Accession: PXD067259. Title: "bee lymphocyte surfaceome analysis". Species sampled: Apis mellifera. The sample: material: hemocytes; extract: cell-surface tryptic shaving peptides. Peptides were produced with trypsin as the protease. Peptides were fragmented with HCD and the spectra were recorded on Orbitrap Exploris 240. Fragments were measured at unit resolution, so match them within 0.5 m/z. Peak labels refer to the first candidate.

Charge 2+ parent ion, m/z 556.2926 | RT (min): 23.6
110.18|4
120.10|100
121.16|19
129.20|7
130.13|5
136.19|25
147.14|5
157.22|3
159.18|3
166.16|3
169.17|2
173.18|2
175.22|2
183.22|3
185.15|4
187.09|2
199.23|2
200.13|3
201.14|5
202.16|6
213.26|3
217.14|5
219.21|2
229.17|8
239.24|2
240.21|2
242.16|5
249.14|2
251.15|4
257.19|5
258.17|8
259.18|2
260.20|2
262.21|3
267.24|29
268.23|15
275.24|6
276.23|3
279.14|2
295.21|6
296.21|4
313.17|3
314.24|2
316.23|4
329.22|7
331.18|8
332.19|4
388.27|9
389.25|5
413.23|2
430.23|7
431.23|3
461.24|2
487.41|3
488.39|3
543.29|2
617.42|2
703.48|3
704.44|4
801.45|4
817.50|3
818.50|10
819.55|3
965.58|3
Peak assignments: y(1) = 147.14; y(2) = 275.24; y(3) = 388.27; y(4) = 487.41; y(6) = 703.48; y(7) = 817.50; b(2) = 295.21; b(8) = 965.58; y(2)-18 = 257.19; y(2)-17 = 258.17; a(2) = 267.24
Call: FFNSEVLQK (confident, 99%)
Modifications: none; Backbone bonds with an ion: 6 of 8; Protein: Hexamerin 70a (Hex70a, A0A8U0WQF3); Residues the ladder does not order: S4-E5